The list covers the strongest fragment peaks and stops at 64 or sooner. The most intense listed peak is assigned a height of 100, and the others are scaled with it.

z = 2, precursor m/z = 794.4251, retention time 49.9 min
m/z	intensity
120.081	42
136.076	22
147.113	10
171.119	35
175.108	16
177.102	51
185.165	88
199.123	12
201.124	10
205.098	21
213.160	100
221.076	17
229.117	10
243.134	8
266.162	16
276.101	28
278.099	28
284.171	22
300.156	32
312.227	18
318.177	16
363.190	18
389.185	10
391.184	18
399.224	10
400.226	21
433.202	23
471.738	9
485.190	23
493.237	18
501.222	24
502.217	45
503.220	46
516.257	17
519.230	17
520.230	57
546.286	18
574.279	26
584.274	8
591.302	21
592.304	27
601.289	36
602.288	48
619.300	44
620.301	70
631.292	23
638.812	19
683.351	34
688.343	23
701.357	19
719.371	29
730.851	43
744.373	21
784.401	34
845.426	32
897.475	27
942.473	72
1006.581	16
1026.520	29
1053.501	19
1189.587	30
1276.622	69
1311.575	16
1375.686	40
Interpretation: LVVSYELTHLDNGK
Conf.: almost certain
Modifications: none
Theoretical neutral mass: 1586.8304 Da
Protein match: UPF0423 protein BruAb2_0820 (BruAb2_0820, Q577H1)
Location: 89-102
Residues whose order the peaks leave open: L1-V2, N12-G13
Fragment matches: 213.16 -> b2, 185.17 -> a2, 1276.62 -> y11, 1375.69 -> y12, 683.35 -> y6, 784.40 -> y7, 1189.59 -> y10, 1026.52 -> y9, 897.48 -> y8, 688.34 -> y12(2+), 433.20 -> y4, 136.08 -> Imm-Y, 638.81 -> y11(2+), 546.29 -> y5, 312.23 -> b3, 318.18 -> y3, 147.11 -> y1

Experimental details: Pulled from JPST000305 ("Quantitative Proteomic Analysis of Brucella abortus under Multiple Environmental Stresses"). Sample species: Brucella abortus. Sample details: strain: 104-M; material: cells. Digestion: trypsin. MS instrument: Q Exactive.